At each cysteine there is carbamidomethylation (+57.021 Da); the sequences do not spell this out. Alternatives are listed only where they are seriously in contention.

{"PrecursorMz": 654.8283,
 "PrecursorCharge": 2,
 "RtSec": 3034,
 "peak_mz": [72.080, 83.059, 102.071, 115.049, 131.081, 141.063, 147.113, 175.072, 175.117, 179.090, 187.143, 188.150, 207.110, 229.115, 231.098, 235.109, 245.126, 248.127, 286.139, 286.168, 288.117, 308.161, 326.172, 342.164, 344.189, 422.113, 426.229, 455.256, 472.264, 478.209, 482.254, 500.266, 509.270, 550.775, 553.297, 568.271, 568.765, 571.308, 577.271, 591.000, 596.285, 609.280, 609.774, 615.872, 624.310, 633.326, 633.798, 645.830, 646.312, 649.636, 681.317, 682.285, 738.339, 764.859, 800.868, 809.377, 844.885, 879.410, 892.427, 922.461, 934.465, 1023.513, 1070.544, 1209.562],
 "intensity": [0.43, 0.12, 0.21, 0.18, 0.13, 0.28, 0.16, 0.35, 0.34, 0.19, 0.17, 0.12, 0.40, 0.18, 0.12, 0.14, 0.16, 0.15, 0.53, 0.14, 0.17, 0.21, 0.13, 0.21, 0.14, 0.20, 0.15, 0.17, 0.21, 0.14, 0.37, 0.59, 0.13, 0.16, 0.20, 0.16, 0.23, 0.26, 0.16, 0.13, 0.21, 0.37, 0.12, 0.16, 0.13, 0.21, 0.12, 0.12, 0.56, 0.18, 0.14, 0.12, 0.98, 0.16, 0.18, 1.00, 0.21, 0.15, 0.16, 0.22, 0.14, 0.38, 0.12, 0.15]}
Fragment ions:
ion	m/z
immonium V	72.080
y1	175.117
int(ET)	231.098
b3	286.139
int(GET)	288.117
b5-H2O	482.254
b5	500.266
b6-H2O	553.297
y10-NH3^2	568.271
b6	571.308
y11-H2O^2	596.285
prec-NH3^2	646.312
y5	681.317
y6	738.339
y7	809.377
y8	922.461
y9	1023.513
y11	1209.562
Call: VGETLAGYDIDR (prob. 0.99)
Modified residues: none; Calculated mass: 1307.6357 Da; Precursor error: +4.8 ppm; Matched intensity: 46%; Backbone bonds with an ion: 7 of 11; From protein: MBL fold metallo-hydrolase (elaC, I3R891); Location: 197-208; Precursor neutral mass: 1307.642 Da; Residues whose order the peaks leave open: G2-E3, Y8-D11

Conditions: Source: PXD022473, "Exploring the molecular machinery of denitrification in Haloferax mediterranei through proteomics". The biological source of the sample is Haloferax mediterranei ATCC 33500. Sample conditions: strain: R-4 (ATCC 33500); material: membrane fraction (detergent micelles); genotype: wild type; treatment: anaerobic with 50 mM nitrate (denitrifying); time: 6 days anaerobic incubation; medium: 20% salt water with 0.5% yeast extract; extract: Triton X-100 solubilised membrane proteins; method: reversed-phase peptide LC, positive ESI QTOF, Auto MS/MS. Digestion was done with trypsin. The experiment used CID for fragmentation.